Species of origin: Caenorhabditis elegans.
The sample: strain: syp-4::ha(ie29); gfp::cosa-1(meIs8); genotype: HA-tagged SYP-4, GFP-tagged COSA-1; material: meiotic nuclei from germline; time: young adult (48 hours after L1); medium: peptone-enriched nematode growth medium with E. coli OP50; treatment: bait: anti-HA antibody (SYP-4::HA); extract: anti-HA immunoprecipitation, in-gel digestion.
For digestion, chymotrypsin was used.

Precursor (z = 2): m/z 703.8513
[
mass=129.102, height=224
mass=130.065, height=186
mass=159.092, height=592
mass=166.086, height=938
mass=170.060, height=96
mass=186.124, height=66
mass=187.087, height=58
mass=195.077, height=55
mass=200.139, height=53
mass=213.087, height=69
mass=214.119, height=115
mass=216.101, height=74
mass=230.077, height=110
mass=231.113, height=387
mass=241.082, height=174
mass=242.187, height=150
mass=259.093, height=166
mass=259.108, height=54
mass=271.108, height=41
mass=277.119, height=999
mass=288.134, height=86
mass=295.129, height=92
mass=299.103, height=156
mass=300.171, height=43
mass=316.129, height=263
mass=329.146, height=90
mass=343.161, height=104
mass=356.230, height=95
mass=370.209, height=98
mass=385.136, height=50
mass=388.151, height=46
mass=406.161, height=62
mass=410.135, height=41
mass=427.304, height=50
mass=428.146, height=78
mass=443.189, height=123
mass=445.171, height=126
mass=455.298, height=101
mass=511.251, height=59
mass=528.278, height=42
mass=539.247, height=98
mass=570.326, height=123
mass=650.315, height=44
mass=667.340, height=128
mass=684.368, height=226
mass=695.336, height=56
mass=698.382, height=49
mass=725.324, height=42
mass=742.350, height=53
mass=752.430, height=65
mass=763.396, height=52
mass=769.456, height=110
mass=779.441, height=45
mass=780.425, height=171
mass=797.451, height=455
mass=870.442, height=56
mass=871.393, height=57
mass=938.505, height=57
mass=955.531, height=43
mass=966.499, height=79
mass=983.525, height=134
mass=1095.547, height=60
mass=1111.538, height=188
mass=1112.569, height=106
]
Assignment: LKNVDNIWEEF
Certainty: 99%
Modified residues: none; Calculated monoisotopic mass: 1405.6878 Da; Share of listed intensity explained: 71%; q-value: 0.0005; From protein: Nop domain-containing protein (nol-58, O45012); Residues: 22-32; Species: Caenorhabditis elegans; Residues the ladder does not order: L1-K2
Fragment ions: y(2)-H2O (277.119); y(1) (166.086); imm(W) (159.092); b(7) (797.451); internal WE (316.129); b(6) (684.368); internal EE-H2O (241.082); b(7)-NH3 (780.425); internal EE (259.093); b(2) (242.187); b(8) (983.525); b(6)-NH3 (667.340); internal WEE (445.171); b(5) (570.326); internal NVDN (443.189); internal NV (214.119); a(7) (769.456); internal DN (230.077); b(9) (1112.569); internal DNI (343.161); b(4) (455.298); b(3) (356.230); y(2) (295.129); internal NVD (329.146); internal WE-CO (288.134); b(8)-NH3 (966.499); internal NV-CO (186.124); y(3)-H2O (406.161); b(9)-NH3 (1095.547); precursor-NH3++ (695.336); a(4) (427.304); b(7)-H2O (779.441); internal IW (300.171); a(8) (955.531)